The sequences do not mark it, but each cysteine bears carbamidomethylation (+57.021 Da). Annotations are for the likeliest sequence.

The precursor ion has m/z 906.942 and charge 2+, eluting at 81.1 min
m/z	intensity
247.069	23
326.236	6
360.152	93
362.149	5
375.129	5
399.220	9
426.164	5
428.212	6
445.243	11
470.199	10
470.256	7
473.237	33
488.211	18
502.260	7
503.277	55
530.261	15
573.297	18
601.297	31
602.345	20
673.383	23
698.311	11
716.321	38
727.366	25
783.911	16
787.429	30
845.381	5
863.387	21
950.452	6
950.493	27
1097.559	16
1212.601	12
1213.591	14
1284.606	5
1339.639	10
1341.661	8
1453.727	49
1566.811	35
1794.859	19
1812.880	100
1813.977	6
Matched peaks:
* 503.277 = y4+
* 602.345 = y5+ +V
* 673.383 = y6+ +A
* 787.429 = y7+ +N
* 950.493 = y8+ +Y
* 1097.559 = y9+ +F
* 1212.601 = y10+ +N(deam)
* 1453.727 = y13+ +LGA
* 727.366 = y13++
* 1566.811 = y14+ +I
* 783.911 = y14++
* 247.069 = b2+ +MD
* 360.152 = b3+ +I
* 473.237 = b4+ +L
* 530.261 = b5+ +G
* 601.297 = b6+ +A
* 716.321 = b7+ +N(deam)
* 863.387 = b8+ +F
* 698.311 = b7-H2O+
* 845.381 = b8-H2O+
* 445.243 = a4+
* 1812.880 = precursor+
* 399.220 = int DILG
* 426.164 = int N(deam)FY
Putative IDs: {"MDILGAN(deam)FYNAVDQIK": 0.99}
Modified residues: deamidation on N7; Chemical formula: C81H125N19O26S; Monoisotopic mass: 1811.8764 Da; Intensity explained: 82%; Cleavages seen: 11 of 15; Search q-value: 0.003; Neutral mass: 1811.869 Da

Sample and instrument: Protein cleavage by trypsin.